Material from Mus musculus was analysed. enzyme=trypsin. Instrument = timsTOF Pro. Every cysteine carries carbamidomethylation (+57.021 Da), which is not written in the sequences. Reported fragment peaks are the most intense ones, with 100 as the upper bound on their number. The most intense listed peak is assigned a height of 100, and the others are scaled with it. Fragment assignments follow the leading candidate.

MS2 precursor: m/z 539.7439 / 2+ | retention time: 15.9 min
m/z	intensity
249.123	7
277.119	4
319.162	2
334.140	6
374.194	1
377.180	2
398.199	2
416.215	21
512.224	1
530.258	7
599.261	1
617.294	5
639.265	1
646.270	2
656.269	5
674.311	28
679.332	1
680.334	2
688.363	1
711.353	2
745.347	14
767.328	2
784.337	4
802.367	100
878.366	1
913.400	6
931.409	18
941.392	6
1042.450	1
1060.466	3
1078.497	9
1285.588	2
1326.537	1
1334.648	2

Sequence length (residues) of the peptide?
It has 11 residues.

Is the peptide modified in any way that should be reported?
None to report.

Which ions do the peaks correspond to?
319.162 is y3; 416.215 is y4; 530.258 is y5; 617.294 is y6; 674.311 is y7; 745.347 is y8; 802.367 is y9; 931.409 is y10; 277.119 is b2; 334.140 is b3; 913.400 is y10-H2O; 249.123 is a2

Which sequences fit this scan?
FEGAGSNPGDK
ID confidence: near certain

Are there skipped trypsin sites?
Zero.